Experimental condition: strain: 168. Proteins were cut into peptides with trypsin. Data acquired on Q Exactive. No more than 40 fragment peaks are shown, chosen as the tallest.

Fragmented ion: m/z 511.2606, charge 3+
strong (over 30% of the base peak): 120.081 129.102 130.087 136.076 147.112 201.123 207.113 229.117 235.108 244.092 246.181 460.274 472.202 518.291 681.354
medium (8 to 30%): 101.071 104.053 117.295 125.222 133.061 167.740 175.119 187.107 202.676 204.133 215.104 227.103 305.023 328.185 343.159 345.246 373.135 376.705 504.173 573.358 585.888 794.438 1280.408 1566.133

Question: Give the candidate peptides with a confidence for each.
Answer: VDQEMLDQIDVVK, probability 99%

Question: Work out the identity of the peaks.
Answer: 147.112 -> y(1) | 246.181 -> y(2) | 345.246 -> y(3) | 460.274 -> y(4) | 573.358 -> y(5) | 215.104 -> b(2) | 343.159 -> b(3) | 472.202 -> b(4) | 129.102 -> y(1)-H2O | 130.087 -> y(1)-NH3 | 187.107 -> a(2) | 328.185 -> int. IDV | 373.135 -> int. DQE | 504.173 -> int. DQEM | 101.071 -> Imm-Q | 104.053 -> Imm-M